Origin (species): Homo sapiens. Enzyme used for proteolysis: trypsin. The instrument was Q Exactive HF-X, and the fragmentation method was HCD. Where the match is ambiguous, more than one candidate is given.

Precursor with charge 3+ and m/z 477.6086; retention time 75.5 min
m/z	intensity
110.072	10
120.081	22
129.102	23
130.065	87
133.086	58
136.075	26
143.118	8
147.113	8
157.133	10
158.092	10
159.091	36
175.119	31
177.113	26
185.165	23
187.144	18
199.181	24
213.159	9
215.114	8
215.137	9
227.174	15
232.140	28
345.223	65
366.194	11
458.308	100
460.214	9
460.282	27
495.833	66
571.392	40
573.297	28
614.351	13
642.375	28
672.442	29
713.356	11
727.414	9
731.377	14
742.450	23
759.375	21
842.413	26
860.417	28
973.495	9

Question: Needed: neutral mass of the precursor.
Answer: 1429.804 Da, which is the difference m/z − 1.00728 multiplied by 3.

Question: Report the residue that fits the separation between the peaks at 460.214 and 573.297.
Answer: Peak-to-peak difference 113.083; matches leucine or isoleucine (L/I), residue mass 113.084.

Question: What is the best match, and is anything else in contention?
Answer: SSRELWTILLGR
Probability: 99%
Other possibilities: none

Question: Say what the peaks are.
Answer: y4 458.308, y3 345.223, y5 571.392, immonium W 159.091, y1 175.119, y6 672.442, b7 860.417, b5 573.297, y2 232.140, b7-H2O 842.413, internal IL-CO 199.181, b6 759.375, internal TI-CO 187.144, internal IL 227.174, a6 731.377, y1-NH3 158.092, internal TI 215.137, b4 460.214, y2-NH3 215.114